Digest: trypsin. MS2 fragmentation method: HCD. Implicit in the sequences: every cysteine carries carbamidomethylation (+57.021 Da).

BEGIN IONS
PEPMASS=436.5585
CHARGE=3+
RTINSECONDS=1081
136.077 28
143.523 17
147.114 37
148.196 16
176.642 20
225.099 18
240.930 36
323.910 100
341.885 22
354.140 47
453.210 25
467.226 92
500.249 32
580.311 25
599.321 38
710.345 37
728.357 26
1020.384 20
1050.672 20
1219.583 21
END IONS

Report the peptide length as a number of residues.
Peptide length = 11 residues.

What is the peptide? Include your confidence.
HTDLIEVSHEK
Match confidence: confident, 99%
Competing matches: nothing close

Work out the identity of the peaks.
467.23 b4, 354.14 b3, 599.32 y5, 710.35 y6-H2O, 147.11 y1, 500.25 y4, 728.36 y6, 580.31 b5, 453.21 internal EVSH, 225.10 internal SH

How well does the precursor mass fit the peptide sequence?
We calculate m/z 436.5579, so the error is +1.5 ppm.

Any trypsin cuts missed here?
Missed sites: 0.

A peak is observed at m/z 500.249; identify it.
The peak at m/z 500.249 is assigned to y4, which represents the last 4 residues (SHEK), charge 1+.

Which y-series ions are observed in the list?
y1, y4, y5 and y6.